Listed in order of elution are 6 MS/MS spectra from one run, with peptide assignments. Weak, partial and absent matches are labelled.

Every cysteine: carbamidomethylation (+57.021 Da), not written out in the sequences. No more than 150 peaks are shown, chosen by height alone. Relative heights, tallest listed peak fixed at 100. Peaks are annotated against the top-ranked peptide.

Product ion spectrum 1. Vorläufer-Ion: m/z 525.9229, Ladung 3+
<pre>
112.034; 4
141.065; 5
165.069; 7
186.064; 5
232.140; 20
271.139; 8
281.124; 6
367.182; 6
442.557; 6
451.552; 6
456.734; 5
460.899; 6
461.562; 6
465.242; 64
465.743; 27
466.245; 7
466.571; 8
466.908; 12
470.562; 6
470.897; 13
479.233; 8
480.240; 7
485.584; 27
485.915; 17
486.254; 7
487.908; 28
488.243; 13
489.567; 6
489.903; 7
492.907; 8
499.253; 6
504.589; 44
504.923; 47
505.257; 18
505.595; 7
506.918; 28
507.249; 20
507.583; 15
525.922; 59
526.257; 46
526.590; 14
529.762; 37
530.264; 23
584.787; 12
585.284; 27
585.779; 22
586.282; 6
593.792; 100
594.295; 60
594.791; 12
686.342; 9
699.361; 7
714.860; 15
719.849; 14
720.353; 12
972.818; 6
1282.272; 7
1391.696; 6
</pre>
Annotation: 232.140 -> y2 +GR; 367.182 -> y6 2+; 465.242 -> y8 2+ +PV; 529.762 -> y9 2+ +E; 593.792 -> y10 2+ +Q; 714.860 -> y11 2+ +K(+114.04); 584.787 -> y10-H2O 2+; 585.284 -> y10-NH3 2+; 504.589 -> precursor-CH4SO 3+; 525.922 -> precursor 3+; 465.743 -> y8 2+ iso1; 466.245 -> y8 2+ iso2; 504.923 -> precursor-CH4SO 3+ iso1; 505.257 -> precursor-CH4SO 3+ iso2; 505.595 -> precursor-CH4SO 3+ iso3; 526.257 -> precursor 3+ iso1; 526.590 -> precursor 3+ iso2; 530.264 -> y9 2+ iso1; 594.295 -> y10 2+ iso1; 594.791 -> y10 2+ iso2
Hits:
1. M(+15.99)K(+114.04)QEPVRSEEGR - 99%
PTMs: oxidation on M1 and a diglycine remnant of ubiquitin on K2
Residues the ladder does not order: P5-V6, R7-E10, G11-R12

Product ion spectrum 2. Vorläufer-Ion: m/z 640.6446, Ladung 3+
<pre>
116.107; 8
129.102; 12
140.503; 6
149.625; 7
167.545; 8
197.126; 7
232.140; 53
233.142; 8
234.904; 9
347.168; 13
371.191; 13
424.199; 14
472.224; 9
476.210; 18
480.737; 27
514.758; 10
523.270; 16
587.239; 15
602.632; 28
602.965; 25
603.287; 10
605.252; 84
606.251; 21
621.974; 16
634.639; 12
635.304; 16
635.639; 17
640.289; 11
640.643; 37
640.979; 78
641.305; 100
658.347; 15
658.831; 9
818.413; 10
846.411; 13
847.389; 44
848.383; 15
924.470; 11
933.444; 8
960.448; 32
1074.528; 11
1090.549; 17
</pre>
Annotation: 232.140 -> y2 +GR; 347.168 -> y3 +D; 476.210 -> y4 +E; 605.252 -> y5 +E; 847.389 -> y6 +K(+114.04); 424.199 -> y6 2+; 846.411 -> b7; 960.448 -> b8 +N; 658.347 -> b10 2+ +LK(+114.04); 587.239 -> y5-H2O; 818.413 -> a7; 634.639 -> precursor-H2O 3+; 640.643 -> precursor 3+; 233.142 -> y2 iso1; 606.251 -> y5 iso1; 640.979 -> precursor 3+ iso1
Hits:
1. DKRPEGYNLK(+114.04)EEDGR - 99%
PTMs: a diglycine remnant of ubiquitin on K10
Residues the ladder does not order: D1-Y7, G14-R15

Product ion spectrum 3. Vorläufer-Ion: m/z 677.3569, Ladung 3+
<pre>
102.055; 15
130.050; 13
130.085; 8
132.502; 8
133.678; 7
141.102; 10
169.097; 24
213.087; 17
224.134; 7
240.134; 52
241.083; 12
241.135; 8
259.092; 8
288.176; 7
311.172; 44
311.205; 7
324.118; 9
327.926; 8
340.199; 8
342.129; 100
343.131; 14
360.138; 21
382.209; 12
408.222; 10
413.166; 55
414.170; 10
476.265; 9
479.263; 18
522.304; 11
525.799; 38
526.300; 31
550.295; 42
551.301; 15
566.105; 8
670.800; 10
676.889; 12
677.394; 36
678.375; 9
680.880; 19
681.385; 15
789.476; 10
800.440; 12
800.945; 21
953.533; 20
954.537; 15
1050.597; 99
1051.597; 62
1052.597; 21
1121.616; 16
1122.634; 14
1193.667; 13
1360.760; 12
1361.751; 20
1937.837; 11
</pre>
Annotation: 953.533 -> y8; 1050.597 -> y9 +P; 525.799 -> y9 2+; 1121.616 -> y10 +A; 1360.760 -> y13 +PAA; 680.880 -> y13 2+; 800.440 -> y16 2+ +PAA; 130.050 -> b1 +(+42.01)-S; 259.092 -> b2 +E; 360.138 -> b3 +T; 241.083 -> b2-H2O; 342.129 -> b3-H2O; 413.166 -> b4-H2O; 102.055 -> a1; 141.102 -> internal AP-CO; 169.097 -> internal AP; 240.134 -> internal APA; 311.172 -> internal APAA; 408.222 -> internal PAAPA; 241.135 -> internal APA iso1; 343.131 -> b3-H2O iso1; 414.170 -> b4-H2O iso1; 526.300 -> y9 2+ iso1; 681.385 -> y13 2+ iso1; 800.945 -> y16 2+ iso1; 954.537 -> y8 iso1; 1051.597 -> y9 iso1; 1052.597 -> y9 iso2
Hits:
1. (+42.01)-SETAPAAPAAAPPAEKAPVK(+114.04) - 50%
2. (+42.01)-SETAPAAPAAAPPAEK(+114.04)APVK - 40%
Too few site-determining ions to place the modification firmly.

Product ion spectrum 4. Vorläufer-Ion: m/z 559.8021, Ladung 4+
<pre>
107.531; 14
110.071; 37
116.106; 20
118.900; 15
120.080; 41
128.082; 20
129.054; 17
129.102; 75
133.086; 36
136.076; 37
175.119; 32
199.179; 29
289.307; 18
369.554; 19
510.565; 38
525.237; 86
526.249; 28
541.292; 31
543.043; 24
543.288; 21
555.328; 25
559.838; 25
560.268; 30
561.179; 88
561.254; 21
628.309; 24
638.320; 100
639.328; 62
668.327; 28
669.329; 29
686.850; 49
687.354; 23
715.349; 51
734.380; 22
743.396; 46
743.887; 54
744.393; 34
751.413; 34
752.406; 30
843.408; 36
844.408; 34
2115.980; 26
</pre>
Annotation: 175.119 -> y1 +R; 541.292 -> y5; 628.309 -> y6 +S; 715.349 -> y7 +S; 843.408 -> y8 +Q; 686.850 -> y12 2+; 743.396 -> y13 2+ +L; 525.237 -> b5; 638.320 -> b6 +L; 751.413 -> b7 +L; 734.380 -> b7-NH3; 752.406 -> b13-H2O 2+; 110.071 -> imm. H; 639.328 -> b6 iso1; 687.354 -> y12 2+ iso1; 844.408 -> y8 iso1
Hits:
1. HATTNLLLSSLK(+114.04)QSSASHAR - 90%
PTMs: a diglycine remnant of ubiquitin on K12
Residues the ladder does not order: H1-N5, S9-K12, A16-A19

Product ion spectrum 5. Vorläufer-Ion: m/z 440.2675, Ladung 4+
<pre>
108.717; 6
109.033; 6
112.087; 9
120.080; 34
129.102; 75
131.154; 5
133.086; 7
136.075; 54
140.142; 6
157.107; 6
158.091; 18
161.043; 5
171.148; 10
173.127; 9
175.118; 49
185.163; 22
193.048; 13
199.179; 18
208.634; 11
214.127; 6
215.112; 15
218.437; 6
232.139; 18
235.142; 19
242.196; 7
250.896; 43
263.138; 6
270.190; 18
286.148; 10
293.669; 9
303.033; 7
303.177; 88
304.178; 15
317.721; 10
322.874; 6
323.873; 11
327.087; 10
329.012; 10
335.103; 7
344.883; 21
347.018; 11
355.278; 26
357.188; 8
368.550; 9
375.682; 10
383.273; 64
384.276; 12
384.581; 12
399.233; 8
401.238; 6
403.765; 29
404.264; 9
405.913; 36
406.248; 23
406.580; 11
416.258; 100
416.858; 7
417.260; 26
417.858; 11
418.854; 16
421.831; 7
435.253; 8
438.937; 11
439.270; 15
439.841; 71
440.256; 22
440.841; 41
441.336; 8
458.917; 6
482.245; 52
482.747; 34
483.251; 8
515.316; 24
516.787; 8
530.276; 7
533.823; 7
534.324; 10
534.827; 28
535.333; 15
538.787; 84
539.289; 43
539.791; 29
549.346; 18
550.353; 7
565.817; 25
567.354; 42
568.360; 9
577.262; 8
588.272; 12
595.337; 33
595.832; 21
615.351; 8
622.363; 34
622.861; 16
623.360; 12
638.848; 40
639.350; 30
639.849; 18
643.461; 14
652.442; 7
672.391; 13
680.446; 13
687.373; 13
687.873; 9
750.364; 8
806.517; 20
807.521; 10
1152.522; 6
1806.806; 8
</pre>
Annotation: 175.118 -> y1 +R; 232.139 -> y2 +G; 303.177 -> y3 +A; 416.258 -> y4 +L; 208.634 -> y4 2+; 565.817 -> b10 2+; 622.363 -> b11 2+ +L; 157.107 -> y1-H2O; 158.091 -> y1-NH3; 214.127 -> y2-H2O; 215.112 -> y2-NH3; 286.148 -> y3-NH3; 399.233 -> y4-NH3; 357.188 -> b3-H2O; 112.087 -> imm. R-NH3; 120.080 -> imm. F; 304.178 -> y3 iso1; 417.260 -> y4 iso1; 622.861 -> b11 2+ iso1; 623.360 -> b11 2+ iso2
Hits:
1. (+42.01)-GKFM(+15.99)KPGKVVLVLAGR - 85%
2. another sequence or form - 15%
PTMs: acetylation on the N-terminus and oxidation on M4
Residues the ladder does not order: G1-V10

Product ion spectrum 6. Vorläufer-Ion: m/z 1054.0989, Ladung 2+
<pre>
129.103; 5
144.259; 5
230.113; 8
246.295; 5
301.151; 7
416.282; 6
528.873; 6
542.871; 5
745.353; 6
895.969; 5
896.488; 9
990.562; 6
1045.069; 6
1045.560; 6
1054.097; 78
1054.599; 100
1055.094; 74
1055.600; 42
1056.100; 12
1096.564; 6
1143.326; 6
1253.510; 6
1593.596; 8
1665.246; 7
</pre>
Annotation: 416.282 -> y4; 230.113 -> b3 +TGA; 301.151 -> b4 +A; 129.103 -> y1-H2O; 1054.097 -> precursor 2+; 1054.599 -> precursor 2+ iso1; 1055.094 -> precursor 2+ iso2; 1055.600 -> precursor 2+ iso3
Hits:
1. TGAAPIIDVVRSGYYKVLGK - 60%
2. another sequence or form - 40%

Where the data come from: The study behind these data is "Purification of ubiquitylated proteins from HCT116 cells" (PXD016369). This one is from Homo sapiens. Sample details: strain: HCT116; material: cells; health: colon carcinoma; treatment: untreated; dose: 0 M; time: 0 min; extract: di-Gly peptide enrichment of TUBE-captured ubiquitylated proteins. Digestion enzyme: trypsin. Mass spectrometer used: Q Exactive.